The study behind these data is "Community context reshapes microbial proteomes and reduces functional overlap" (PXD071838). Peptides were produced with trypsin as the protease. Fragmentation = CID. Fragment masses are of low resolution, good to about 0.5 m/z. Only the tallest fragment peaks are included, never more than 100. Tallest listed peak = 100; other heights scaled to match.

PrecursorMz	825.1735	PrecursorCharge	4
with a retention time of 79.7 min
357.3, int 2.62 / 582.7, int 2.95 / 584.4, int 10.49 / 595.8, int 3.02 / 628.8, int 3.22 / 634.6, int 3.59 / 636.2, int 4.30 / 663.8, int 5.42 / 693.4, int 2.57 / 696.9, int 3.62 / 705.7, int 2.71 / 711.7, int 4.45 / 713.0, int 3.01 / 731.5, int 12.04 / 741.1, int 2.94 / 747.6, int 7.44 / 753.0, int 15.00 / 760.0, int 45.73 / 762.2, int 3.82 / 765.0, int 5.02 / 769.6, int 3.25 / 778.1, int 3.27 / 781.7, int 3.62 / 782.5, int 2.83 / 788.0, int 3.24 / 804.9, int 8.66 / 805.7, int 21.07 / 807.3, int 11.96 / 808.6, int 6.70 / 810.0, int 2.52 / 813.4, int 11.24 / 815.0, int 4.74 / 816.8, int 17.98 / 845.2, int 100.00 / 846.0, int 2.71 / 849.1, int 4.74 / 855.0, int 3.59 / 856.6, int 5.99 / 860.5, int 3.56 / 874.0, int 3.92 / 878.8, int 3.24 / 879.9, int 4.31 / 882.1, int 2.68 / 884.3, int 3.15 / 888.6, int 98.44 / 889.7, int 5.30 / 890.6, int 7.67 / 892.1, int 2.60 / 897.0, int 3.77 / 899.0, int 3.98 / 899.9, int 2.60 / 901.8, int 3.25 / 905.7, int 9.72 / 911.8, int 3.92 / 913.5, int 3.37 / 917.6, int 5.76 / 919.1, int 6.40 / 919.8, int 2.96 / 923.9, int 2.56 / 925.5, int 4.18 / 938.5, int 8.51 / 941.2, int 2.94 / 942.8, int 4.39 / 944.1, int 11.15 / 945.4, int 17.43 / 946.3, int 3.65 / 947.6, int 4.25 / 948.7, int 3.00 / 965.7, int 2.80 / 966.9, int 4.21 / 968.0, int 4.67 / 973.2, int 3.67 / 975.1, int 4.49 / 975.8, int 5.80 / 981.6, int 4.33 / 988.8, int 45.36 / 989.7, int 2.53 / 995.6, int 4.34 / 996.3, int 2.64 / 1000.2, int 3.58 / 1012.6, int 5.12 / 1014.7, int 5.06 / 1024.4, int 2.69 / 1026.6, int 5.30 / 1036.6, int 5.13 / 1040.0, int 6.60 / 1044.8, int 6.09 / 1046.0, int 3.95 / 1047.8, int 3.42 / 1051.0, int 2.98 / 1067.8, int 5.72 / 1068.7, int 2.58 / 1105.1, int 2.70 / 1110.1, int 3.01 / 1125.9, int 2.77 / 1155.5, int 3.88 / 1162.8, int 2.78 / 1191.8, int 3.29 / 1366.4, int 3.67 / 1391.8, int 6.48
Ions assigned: b5 = 584.4 | y13^2 = 731.5 | b6 = 747.6 | y14^2 = 760.0 | b14^2 = 805.7 | y15^2 = 816.8 | y16^2 = 845.2 | y17^2 = 888.6 | y25^3 = 905.7 | y18^2 = 945.4 | y19^2 = 988.8 | y9 = 1047.8
Best match: DLQQVYLDSFLSISGIGEGDITETVNKLDK
Probability correct: 99%
Mods: none
Chemical formula: C145H233N35O52
Theoretical neutral mass: 3296.6664 Da
Explained intensity: 50%
Backbone bonds with an ion: 10 of 29
Protein: Twitching motility protein PilT (SAMN02745229_01087, A0A1M5WPM0)
Residues: 78-107
Stretches of unproven order: D1-V5, L7-L11, E18-I21, T22-K30